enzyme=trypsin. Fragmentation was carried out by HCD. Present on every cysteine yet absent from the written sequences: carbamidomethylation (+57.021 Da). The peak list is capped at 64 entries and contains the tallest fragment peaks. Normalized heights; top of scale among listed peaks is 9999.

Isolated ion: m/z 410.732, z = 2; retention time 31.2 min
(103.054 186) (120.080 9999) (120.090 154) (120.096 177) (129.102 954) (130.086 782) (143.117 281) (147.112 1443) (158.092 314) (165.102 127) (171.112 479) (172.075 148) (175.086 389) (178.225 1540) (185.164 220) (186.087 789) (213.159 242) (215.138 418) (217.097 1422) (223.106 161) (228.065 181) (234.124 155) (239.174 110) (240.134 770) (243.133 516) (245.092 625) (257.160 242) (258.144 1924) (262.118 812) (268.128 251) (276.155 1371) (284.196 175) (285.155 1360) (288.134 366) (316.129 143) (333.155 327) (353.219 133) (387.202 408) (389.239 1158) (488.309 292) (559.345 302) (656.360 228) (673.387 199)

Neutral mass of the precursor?
819.449 Da [(m/z − 1.00728) × 2].

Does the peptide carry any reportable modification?
No modifications to list.

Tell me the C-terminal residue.
The residue is lysine (K).

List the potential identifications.
1. FNAVIEK (secure)

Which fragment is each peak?
imm(F) (120.080); y1-H2O (129.102); y1-NH3 (130.086); internal AV-CO (143.117); y1 (147.112); internal NA-CO (158.092); internal AV (171.112); internal VI-CO (185.164); internal NA (186.087); internal VI (213.159); internal IE-CO (215.138); a2 (234.124); internal IE (243.133); b2-NH3 (245.092); y2-H2O (258.144); b2 (262.118); y2 (276.155); internal AVI (284.196); internal NAV (285.155); b3-NH3 (316.129); b3 (333.155); y3 (389.239); y4 (488.309); y5 (559.345); y6-NH3 (656.360); y6 (673.387)

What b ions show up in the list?
b2 and b3.